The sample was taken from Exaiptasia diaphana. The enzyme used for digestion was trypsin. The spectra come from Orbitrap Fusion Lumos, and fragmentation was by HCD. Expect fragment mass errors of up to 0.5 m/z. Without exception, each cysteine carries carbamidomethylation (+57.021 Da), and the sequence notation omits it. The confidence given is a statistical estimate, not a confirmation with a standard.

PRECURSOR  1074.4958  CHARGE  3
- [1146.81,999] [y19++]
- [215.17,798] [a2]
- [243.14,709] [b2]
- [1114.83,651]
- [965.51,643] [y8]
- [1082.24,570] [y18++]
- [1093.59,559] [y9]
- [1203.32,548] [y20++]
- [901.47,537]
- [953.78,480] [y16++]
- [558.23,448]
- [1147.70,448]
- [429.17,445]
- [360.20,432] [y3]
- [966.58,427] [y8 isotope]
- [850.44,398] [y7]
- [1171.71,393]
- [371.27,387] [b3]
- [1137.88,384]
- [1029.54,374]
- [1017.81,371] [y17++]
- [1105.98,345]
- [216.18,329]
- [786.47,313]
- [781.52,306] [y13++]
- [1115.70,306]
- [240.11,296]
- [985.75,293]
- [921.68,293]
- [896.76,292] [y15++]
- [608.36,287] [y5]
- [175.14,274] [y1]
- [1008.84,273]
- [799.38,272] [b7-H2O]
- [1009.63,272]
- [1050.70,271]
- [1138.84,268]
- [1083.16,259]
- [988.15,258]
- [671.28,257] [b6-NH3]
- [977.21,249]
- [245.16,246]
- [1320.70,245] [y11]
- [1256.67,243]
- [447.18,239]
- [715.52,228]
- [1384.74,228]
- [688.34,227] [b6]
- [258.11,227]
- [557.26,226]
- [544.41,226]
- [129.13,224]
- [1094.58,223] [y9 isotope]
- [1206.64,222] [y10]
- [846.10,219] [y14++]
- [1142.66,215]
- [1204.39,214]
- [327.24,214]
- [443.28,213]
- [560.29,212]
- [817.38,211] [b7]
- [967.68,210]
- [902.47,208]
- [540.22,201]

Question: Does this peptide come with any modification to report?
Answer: Yes. Present: oxidation on M24.

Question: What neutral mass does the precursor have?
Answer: (m/z − 1.00728) × 3 = 3220.466 Da.

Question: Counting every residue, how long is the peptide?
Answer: Number of residues: 27.

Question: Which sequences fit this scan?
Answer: LEQSDDEIEEQNTEIQNLKDELTM[+15.9949]GQR 99%

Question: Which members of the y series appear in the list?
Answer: y1, y3, y5, y7, y8, y9, y10, y11, y13, y14, y15, y16, y17, y18, y19 and y20.

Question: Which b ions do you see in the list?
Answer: b2, b3, b6 and b7.

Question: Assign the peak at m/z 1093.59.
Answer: Ion: y9. m/z: 1093.59. Corresponds to the last 9 residues (KDELTMGQR), charge 1+.